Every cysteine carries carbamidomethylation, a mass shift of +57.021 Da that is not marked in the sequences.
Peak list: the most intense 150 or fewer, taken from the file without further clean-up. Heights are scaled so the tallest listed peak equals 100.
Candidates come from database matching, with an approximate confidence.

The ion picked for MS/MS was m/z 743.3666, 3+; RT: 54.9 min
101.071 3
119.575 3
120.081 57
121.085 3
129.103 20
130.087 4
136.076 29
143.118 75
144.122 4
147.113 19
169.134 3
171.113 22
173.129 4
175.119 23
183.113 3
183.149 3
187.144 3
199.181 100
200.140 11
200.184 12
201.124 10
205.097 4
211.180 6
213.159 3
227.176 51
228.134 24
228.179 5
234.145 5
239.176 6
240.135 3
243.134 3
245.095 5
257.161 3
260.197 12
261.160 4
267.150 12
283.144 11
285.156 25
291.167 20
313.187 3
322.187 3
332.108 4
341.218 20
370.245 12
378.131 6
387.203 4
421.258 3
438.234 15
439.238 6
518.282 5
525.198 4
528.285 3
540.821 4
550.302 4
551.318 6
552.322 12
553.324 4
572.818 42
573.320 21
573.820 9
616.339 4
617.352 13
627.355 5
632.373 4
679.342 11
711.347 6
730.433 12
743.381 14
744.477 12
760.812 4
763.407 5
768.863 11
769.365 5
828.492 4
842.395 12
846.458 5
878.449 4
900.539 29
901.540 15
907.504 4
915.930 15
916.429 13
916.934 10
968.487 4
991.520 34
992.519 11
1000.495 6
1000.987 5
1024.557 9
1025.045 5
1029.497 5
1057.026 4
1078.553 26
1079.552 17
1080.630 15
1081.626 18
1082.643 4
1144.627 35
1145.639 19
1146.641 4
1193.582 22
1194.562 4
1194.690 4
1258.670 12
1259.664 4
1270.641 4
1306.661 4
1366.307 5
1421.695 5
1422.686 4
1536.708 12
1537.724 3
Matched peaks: {"175.119": "y1+", "322.187": "y2+", "421.258": "y3+", "550.302": "y4+", "679.342": "y5+", "991.520": "y8+", "1078.553": "y9+", "1193.582": "y10+", "1306.661": "y11+", "1421.695": "y12+", "711.347": "y12++", "1536.708": "y13+", "768.863": "y13++", "842.395": "y14++", "915.930": "y15++", "1029.497": "y18++", "171.113": "b2+", "228.134": "b3+", "285.156": "b4+", "143.118": "a2+", "200.140": "a3+", "257.161": "a4+", "313.187": "internal-PSK", "341.218": "internal-IGGI", "378.131": "internal-FDD", "525.198": "internal-FFDD", "120.081": "Imm-F", "121.085": "Imm-F M+1", "144.122": "a2+ M+1", "769.365": "y13++ M+1", "916.429": "y15++ M+1", "916.934": "y15++ M+2", "992.519": "y8+ M+1", "1079.552": "y9+ M+1", "1537.724": "y13+ M+1"}
Top candidate: GIGGIFFDDLDSPSKEEVFR - secure
Error: -0.8 ppm; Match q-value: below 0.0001

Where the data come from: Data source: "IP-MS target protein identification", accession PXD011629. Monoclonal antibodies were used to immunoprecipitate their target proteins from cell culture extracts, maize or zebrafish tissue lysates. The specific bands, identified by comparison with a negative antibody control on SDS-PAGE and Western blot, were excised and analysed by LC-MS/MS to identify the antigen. Sample conditions: material: SDS-PAGE gel band of immunoprecipitate; treatment: immunoprecipitation with monoclonal antibody; extract: antibody pull-down, in-gel digest. Digestion enzyme: trypsin. The technique used to fragment the peptides was HCD.